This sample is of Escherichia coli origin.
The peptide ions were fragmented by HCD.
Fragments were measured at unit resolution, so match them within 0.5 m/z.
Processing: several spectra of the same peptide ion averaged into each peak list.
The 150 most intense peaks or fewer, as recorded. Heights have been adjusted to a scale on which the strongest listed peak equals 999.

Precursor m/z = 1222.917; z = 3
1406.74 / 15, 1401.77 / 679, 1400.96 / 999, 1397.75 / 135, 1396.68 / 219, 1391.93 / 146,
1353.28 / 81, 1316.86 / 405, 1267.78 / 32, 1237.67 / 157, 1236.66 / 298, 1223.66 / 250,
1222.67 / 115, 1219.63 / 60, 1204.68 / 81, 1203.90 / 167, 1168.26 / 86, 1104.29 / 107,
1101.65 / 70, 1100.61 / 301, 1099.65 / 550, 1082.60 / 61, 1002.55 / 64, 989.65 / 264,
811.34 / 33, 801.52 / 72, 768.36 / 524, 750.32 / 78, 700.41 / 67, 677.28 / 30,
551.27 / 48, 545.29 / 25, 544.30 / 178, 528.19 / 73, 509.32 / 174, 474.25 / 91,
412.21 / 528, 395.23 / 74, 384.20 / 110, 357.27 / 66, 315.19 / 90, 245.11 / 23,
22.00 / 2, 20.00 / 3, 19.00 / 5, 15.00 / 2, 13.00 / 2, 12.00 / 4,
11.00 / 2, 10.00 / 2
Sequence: Q[-17.0265]ATGADQLVPAPEAGATQPAEFHC[+57.0215]HPSNTINALNR
Probability correct: 90%
Elemental formula: C156H240N48O53S
Intensity explained: 74%
Cleavages seen: 14 of 34
Protein: Low-affinity inorganic phosphate transporter PitA (pitA, P0AFJ7)
Peak identities: {"384.20": "a5 or y3-H2O", "395.23": "b5-NH3", "412.21": "b5", "509.32": "b6-H2O or b11-H2O(2+)", "700.41": "y6", "750.32": "b8-H2O", "768.36": "b8", "801.52": "y7", "989.65": "y17(2+)", "1002.55": "y9", "1082.60": "y10-NH3", "1099.65": "y10", "1100.61": "y10 M+1", "1104.29": "y19(2+)", "1168.26": "y21(2+)", "1203.90": "y22(2+)", "1219.63": "y11-NH3", "1236.66": "y11", "1237.67": "y11 M+1", "1316.86": "y24(2+)", "1391.93": "y26-H2O(2+)", "1396.68": "y12", "1397.75": "y12 M+1", "1400.96": "y26(2+)"}